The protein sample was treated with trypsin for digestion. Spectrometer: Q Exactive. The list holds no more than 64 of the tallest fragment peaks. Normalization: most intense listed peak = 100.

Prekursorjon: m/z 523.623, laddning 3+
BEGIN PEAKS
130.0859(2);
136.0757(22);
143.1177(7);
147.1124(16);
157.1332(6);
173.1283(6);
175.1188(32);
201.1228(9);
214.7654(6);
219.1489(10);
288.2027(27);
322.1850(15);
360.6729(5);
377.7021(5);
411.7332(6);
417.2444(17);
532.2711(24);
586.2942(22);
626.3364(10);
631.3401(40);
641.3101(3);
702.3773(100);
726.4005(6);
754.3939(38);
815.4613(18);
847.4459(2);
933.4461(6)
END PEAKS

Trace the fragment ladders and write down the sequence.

For the precursor at m/z 523.623 in charge state 3+, the neutral mass is 1567.847 Da.

In the y series, reading runs from the C-terminus and begins at water plus a proton (19.018):
y1 175.1188: +156.1010 = R
y2 288.2027: +113.0839 = L/I
y3 417.2444: +129.0417 = E
y4 532.2711: +115.0267 = D
y5 631.3401: +99.0690 = V
y6 702.3773: +71.0372 = A
y7 815.4613: +113.0840 = L/I
From the final y ion to the full peptide (MH+): 753.39 = residues left unassigned

In the b series, reading runs from the N-terminus and begins at a proton (1.007):
b? 626.3364: +625.3291 = residues left unassigned
b? 754.3939: +128.0575 = Q

These singly charged ions give only part of the sequence: (625.3291 Da)QLAVDELR. Each L may be isoleucine.

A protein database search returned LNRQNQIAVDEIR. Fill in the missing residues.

LNRQN accounts for the 625.3291 gap (calc. 625.330).
Total: 1567.843 Da calculated, 1567.847 Da from the precursor.

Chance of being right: 0.99
Peak labels:
mz,ion
175.12,y1
288.20,y2
377.70,b6^2
417.24,y3
532.27,y4
626.34,b5
631.34,y5
702.38,y6
726.40,a6
754.39,b6
815.46,y7